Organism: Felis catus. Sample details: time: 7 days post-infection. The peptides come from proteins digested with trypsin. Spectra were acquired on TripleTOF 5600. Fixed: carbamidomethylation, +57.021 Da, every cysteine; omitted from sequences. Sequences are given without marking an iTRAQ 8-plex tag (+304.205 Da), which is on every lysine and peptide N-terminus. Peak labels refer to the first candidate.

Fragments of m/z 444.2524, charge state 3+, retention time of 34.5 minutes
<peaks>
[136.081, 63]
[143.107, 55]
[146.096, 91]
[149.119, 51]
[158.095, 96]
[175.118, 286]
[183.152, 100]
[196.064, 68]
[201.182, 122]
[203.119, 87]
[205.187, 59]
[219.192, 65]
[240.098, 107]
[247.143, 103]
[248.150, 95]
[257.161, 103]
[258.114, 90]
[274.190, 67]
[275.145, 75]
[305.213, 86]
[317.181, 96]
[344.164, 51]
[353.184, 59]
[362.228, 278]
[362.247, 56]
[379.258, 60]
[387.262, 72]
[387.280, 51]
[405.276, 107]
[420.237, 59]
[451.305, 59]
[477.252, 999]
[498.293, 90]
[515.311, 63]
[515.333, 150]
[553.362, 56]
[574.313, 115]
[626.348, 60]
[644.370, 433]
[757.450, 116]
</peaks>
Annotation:
158.095  y1-NH3
175.118  y1
257.161  y2-NH3
274.190  y2
305.213  intact tag
362.228  b1
477.252  b2
515.333  y4
574.313  b3
644.370  y5
757.450  y6
Rank 1: GDPLEQLVR
Conf.: 99%
Elemental formula: C51[13C]7H99N16[15N]O18 | Mass error: -15.4 ppm | Intensity explained: 56% | Bond coverage: 7 of 8 | Protein match: Tensin 2 (TNS2, A0ABI8AMF4) | Protein positions: 1307-1315 | Organism: Felis catus